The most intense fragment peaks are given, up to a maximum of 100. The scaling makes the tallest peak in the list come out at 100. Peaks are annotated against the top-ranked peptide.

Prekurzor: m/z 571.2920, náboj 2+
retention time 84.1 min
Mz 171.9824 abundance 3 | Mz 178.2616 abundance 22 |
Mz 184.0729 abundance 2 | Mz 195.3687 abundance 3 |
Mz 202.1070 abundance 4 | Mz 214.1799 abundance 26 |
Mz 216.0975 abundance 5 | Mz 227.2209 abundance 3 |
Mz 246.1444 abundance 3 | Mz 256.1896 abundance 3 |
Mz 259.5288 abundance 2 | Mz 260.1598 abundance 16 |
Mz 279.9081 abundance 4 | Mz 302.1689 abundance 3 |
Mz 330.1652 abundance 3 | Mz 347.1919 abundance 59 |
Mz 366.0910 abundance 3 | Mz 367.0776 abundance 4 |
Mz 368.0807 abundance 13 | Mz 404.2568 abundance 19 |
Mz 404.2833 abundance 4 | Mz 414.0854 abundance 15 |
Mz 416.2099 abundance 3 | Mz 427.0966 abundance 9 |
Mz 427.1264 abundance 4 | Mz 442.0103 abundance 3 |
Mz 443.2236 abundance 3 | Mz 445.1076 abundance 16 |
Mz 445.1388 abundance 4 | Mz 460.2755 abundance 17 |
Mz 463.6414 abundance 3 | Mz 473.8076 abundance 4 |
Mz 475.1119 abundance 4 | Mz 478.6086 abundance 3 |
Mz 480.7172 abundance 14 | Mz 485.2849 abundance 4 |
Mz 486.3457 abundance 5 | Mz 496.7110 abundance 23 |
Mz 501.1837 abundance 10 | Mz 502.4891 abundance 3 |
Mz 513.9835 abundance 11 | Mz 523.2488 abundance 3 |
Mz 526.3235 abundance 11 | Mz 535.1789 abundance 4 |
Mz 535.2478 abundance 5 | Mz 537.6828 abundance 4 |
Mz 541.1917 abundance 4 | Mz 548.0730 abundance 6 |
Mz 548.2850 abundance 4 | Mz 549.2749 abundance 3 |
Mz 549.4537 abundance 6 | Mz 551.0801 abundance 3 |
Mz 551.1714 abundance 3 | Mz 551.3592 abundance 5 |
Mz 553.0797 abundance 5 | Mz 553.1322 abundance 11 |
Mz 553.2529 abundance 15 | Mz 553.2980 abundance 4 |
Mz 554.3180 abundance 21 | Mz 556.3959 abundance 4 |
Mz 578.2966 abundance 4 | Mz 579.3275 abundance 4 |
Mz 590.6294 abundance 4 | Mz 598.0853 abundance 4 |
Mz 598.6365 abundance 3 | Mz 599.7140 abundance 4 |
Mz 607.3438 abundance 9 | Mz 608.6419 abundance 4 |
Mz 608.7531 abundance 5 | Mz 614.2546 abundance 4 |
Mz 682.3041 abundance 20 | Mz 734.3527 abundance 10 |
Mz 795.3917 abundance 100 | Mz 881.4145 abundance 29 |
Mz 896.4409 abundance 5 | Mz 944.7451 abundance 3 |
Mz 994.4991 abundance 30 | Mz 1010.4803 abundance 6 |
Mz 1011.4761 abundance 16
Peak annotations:
246.1444 → y2 +NI
347.1919 → y3 +T
460.2755 → y4 +I
607.3438 → y5 +F
682.3041 → b5
795.3917 → b6 +I
896.4409 → b7 +T
1010.4803 → b8 +N
330.1652 → y3-NH3
Proposed peptides: {"YLEEFITNI": "99%"}
Mass error: -0.7 ppm
Source protein: Exocyst complex component 6B (EXOC6B, Q9Y2D4)
Location: 572-580
Taxon: Homo sapiens
Order not fixed by the main ion series: Y1-E4

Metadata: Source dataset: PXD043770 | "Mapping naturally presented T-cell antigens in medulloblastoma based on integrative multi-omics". The biological source of the sample is Homo sapiens. Sample details: material: brain tumor tissue; clinical group: medulloblastoma; extract: HLA class I immunoprecipitation (W6/32). Sample preparation did not include digestion with a protease. Mass spectrometer Orbitrap Fusion Lumos, fragmentation CID.